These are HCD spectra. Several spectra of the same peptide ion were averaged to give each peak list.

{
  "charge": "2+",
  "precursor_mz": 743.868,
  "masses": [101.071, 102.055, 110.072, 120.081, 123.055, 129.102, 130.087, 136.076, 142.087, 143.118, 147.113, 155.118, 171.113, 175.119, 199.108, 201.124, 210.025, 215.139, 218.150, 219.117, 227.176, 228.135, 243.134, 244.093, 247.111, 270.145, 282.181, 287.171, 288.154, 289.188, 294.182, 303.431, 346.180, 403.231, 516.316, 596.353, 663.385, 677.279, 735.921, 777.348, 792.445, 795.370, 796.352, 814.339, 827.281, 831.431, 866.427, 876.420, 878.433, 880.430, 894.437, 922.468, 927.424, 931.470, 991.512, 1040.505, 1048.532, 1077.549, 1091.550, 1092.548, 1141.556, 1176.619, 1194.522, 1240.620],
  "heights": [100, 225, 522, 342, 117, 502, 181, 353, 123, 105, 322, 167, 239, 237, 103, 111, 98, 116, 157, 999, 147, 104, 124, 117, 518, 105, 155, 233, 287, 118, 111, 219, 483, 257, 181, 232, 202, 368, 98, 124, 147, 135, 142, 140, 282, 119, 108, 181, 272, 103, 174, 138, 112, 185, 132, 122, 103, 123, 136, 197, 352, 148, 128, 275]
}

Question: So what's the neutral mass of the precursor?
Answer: The value is 1485.721 Da, the product of (m/z − 1.00728) and 2.

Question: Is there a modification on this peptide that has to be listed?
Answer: Yes. Reportable: oxidation on M1 and oxidation on M11.

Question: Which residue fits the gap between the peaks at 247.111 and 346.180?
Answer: The spacing comes out at 99.069. That corresponds to valine (V), residue mass 99.068.

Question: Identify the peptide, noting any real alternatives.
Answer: M(ox)VVTLIHPIAM(ox)DD, very high

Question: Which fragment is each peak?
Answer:
219.117 a2
110.072 immonium H
247.111 b2
346.180 b3
677.279 y6
1141.556 y10
1240.620 y11
282.181 b3-CH4SO
1176.619 y11-CH4SO
792.445 b7-H2O
814.339 y7
1077.549 y10-CH4SO
1040.505 y9
927.424 y8